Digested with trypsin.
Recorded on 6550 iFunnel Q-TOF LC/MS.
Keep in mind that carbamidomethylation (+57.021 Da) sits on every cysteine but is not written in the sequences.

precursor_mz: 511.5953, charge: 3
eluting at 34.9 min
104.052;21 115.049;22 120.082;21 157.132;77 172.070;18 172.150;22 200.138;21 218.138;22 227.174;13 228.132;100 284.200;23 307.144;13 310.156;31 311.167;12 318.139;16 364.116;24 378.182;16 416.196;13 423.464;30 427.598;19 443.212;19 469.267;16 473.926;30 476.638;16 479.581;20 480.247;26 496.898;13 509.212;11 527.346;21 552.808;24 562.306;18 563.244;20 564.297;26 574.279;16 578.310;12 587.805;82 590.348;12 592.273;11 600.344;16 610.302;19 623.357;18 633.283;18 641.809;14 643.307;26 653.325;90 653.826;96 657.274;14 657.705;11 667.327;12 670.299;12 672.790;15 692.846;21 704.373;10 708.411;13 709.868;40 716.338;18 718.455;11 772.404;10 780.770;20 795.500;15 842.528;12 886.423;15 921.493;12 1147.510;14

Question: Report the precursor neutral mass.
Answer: 1531.764 Da [(m/z − 1.00728) × 3].

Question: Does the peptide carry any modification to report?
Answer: Reportable modification: yes; carbamylation on the N-terminus.

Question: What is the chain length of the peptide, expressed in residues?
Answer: 13 residues long.

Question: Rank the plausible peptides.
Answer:
1) [Carbamyl]-ALMGLYHGQVLCK [high]

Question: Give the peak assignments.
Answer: {"228.132": "b2", "653.826": "y11(2+) 13C", "653.325": "y11(2+)", "587.805": "y10(2+)", "709.868": "y12(2+)", "115.049": "b1", "200.138": "a2", "104.052": "imm. M", "886.423": "b8", "416.196": "b4", "307.144": "y2", "704.373": "y6"}

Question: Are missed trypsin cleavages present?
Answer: It has none.

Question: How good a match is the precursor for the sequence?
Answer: The calculated m/z is 511.5953, so the error is +0.1 ppm.

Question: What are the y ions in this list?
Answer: y2, y6, y10, y11 and y12.

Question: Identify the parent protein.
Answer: Trifunctional enzyme subunit alpha, mitochondrial (HADHA, P40939), residues 338 to 350.